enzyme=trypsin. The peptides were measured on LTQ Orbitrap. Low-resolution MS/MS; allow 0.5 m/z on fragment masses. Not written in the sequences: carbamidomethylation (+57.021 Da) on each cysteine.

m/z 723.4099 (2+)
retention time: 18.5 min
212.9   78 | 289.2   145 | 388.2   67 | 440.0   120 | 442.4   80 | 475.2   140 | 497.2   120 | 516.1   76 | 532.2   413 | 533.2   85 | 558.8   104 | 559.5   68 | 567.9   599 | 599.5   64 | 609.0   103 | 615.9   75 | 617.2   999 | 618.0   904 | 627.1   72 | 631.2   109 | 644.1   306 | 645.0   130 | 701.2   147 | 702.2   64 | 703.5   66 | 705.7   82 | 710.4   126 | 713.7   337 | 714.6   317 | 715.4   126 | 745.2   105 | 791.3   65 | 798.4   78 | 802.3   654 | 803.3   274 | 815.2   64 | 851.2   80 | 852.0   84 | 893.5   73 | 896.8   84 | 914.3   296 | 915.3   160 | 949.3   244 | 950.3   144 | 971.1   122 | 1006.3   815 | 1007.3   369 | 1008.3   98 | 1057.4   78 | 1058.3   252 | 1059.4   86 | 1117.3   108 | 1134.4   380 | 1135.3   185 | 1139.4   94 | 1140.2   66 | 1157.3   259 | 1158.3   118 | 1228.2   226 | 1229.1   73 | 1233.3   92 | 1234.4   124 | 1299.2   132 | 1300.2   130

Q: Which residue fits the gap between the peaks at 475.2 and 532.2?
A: Delta = 57.0; match: glycine (G) (residue mass 57.0).

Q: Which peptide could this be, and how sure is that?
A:
1. IVVQGFGNVGSVAAK 99%

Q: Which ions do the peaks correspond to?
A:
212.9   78 b2 | 289.2   145 y3 | 388.2   67 y4 | 440.0   120 b4 | 442.4   80 unassigned | 475.2   140 y5 | 497.2   120 b5 | 516.1   76 unassigned | 532.2   413 y6 | 533.2   85 y6 13C | 558.8   104 y12-H2O++ | 559.5   68 unassigned | 567.9   599 y12++ | 599.5   64 unassigned | 609.0   103 unassigned | 615.9   75 unassigned | 617.2   999 y13++ | 618.0   904 unassigned | 627.1   72 b6-NH3 | 631.2   109 y7 | 644.1   306 b6 | 645.0   130 b6 13C | 701.2   147 b7 | 702.2   64 b7 13C | 703.5   66 unassigned | 705.7   82 unassigned | 710.4   126 unassigned | 713.7   337 unassigned | 714.6   317 unassigned | 715.4   126 unassigned | 745.2   105 y8 | 791.3   65 unassigned | 798.4   78 b8-NH3 | 802.3   654 y9 | 803.3   274 y9 13C | 815.2   64 b8 | 851.2   80 unassigned | 852.0   84 unassigned | 893.5   73 unassigned | 896.8   84 unassigned | 914.3   296 b9 | 915.3   160 b9 13C | 949.3   244 y10 | 950.3   144 y10 13C | 971.1   122 b10 | 1006.3   815 y11 | 1007.3   369 y11 13C | 1008.3   98 unassigned | 1057.4   78 unassigned | 1058.3   252 b11 | 1059.4   86 b11 13C | 1117.3   108 y12-NH3 | 1134.4   380 y12 | 1135.3   185 y12 13C | 1139.4   94 b12-H2O | 1140.2   66 unassigned | 1157.3   259 b12 | 1158.3   118 b12 13C | 1228.2   226 b13 | 1229.1   73 b13 13C | 1233.3   92 y13 | 1234.4   124 unassigned | 1299.2   132 unassigned | 1300.2   130 unassigned